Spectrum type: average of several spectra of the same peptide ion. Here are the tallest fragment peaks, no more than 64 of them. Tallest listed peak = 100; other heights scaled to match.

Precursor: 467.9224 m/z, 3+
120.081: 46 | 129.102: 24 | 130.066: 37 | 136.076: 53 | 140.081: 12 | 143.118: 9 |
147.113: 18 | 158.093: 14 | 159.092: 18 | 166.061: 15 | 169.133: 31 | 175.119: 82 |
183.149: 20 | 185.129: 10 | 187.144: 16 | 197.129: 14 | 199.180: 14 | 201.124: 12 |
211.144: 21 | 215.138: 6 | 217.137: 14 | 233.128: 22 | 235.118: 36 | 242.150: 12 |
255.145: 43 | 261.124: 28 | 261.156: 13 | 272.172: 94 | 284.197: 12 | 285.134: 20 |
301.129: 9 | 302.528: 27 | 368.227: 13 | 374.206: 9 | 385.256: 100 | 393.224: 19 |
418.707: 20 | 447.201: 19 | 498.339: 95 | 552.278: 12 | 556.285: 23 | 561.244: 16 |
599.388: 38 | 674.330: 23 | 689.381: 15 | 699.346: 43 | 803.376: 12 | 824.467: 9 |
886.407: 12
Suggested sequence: IPYWNETILPR [99%]
Molecular formula: C67H100N16O17
Calculated mass: 1400.7452 Da
Intensity explained: 61%
Fragment matches:
- Y immonium, 136.076
- y(1)-NH3, 158.093
- W immonium, 159.092
- y(1), 175.119
- a(2), 183.149
- internal TI-CO, 187.144
- internal TI-H2O, 197.129
- b(2), 211.144
- internal TI, 215.138
- internal PY-CO, 233.128
- y(2)-NH3, 255.145
- internal PY, 261.124
- y(2), 272.172
- internal WN, 301.129
- y(3)-NH3, 368.227
- b(3), 374.206
- y(3), 385.256
- internal PYW, 447.201
- y(4), 498.339
- internal PYWN, 561.244
- y(5), 599.388
- b(5), 674.330
- b(6), 803.376
- y(7)-H2O, 824.467
- b(7)-H2O, 886.407

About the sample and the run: Sample species: Escherichia coli. For these spectra the fragmentation method was HCD.